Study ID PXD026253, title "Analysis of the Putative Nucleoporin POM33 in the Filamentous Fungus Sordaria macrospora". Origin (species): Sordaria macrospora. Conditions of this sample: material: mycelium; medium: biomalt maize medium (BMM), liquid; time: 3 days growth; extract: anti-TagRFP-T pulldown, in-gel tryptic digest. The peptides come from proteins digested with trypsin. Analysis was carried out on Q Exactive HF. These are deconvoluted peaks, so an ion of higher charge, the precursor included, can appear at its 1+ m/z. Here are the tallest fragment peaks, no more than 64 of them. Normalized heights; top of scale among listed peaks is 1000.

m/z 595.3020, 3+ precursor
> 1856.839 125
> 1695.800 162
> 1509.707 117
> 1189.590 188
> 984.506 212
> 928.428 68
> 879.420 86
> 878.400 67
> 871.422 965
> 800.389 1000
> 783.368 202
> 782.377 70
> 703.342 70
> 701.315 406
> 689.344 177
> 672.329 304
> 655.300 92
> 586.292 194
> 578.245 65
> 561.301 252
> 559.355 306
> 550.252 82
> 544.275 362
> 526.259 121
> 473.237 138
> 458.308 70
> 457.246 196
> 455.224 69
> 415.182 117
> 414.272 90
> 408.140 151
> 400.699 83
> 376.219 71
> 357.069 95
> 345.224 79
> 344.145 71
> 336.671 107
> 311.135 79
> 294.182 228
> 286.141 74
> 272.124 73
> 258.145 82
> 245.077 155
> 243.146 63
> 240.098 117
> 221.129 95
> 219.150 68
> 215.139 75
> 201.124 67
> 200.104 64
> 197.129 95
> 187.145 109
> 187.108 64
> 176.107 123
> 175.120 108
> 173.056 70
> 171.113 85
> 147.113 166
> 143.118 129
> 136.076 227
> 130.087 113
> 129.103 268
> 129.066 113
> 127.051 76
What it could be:
1. KNTEAQQIAVDEYFK, very high
Modified residues: none
Calculated mass: 1782.8788 Da
Share of listed intensity explained: 64%
Species: Sordaria macrospora
Residues whose order the peaks leave open: K1-N2, T3-E4
Peaks accounted for: y1-H2O = 129.103, y1-NH3 = 130.087, immonium Y = 136.076, int AV-CO = 143.118, y1 = 147.113, int AV = 171.113, int AQ = 200.104, b2 = 243.146, int DE = 245.077, int AVD = 286.141, y2 = 294.182, b6++ = 336.671, int VDE = 344.145, b7++ = 400.699, int DEY = 408.140, int AVDE = 415.182, b4-H2O = 455.224, y3 = 457.246, b4 = 473.237, b5-H2O = 526.259, b5 = 544.275, y4 = 586.292, b6-NH3 = 655.300, b6 = 672.329, y5 = 701.315, b7-H2O = 782.377, b7-NH3 = 783.368, b7 = 800.389, y7 = 871.422, b9 = 984.506